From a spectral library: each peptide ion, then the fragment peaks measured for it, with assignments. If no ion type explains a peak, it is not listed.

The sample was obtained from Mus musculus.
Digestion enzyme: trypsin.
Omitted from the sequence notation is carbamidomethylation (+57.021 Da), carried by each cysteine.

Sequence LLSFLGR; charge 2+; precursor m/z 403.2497
112.087;20 [imm(R-NH3)]
120.081;176 [imm(F)]
158.092;42 [y1-NH3]
173.128;16 [int(LS-CO)]
175.119;179 [y1]
199.180;485 [a2]
201.124;31 [int(LS)]
207.113;43 [int(SF-CO)]
215.114;32 [y2-NH3]
227.175;119 [b2]
232.141;41 [y2]
235.107;71 [int(SF)]
328.198;62 [y3-NH3]
345.225;79 [y3]
348.193;27 [int(LSF)]
492.293;106 [y4]
562.295;33 [y5-NH3]
579.325;999 [y5]
674.401;38 [y6-H2O]
692.409;175 [y6]
Confidence: very strong, 99%